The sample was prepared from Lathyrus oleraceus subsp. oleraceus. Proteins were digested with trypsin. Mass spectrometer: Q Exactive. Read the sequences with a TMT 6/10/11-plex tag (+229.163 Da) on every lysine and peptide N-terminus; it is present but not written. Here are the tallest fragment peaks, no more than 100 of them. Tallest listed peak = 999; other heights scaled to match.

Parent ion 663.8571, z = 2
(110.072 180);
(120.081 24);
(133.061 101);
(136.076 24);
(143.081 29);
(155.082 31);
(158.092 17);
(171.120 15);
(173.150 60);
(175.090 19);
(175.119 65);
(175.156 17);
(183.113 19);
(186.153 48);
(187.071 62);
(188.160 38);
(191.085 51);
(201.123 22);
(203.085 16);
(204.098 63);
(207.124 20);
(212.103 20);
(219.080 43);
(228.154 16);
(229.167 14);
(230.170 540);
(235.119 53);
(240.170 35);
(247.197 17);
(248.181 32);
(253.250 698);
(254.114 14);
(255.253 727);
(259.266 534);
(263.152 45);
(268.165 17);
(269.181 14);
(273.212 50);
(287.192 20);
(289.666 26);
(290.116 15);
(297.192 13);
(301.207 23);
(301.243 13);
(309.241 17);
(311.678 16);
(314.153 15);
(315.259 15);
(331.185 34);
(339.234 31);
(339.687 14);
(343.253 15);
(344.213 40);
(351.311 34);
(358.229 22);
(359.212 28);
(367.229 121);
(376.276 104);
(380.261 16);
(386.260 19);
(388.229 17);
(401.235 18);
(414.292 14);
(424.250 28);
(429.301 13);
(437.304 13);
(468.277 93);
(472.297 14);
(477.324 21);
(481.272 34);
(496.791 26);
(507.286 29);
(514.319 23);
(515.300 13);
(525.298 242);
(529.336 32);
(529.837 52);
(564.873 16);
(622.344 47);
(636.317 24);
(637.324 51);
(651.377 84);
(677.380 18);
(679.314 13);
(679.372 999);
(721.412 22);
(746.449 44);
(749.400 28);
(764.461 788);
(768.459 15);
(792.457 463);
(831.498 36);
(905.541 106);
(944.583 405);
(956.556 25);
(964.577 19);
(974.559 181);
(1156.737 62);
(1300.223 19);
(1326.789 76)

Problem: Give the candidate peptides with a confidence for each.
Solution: HTGPGILSMAN [98%]

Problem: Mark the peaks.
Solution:
mz,ion
110.072,Imm-H
133.061,y1
187.071,y2-NH3
204.098,y2
212.103,int(GPG)
230.170,cleaved tag
268.165,int(PGI)
290.116,int(SMA)
331.185,b5-H2O++
339.234,a1
367.229,b1
468.277,b2
496.791,b8++
507.286,b3-H2O
525.298,b3
651.377,a5
679.372,b5
764.461,a6
792.457,b6
905.541,b7
974.559,b8-H2O

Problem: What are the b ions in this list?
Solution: b1, b2, b3, b5, b6, b7 and b8.

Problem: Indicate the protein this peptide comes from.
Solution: adenosylhomocysteinase (KIW84_061324, A0A9D5A6M9, Pisum sativum), residues 64 to 74; it is shared, with other genes numbering 6.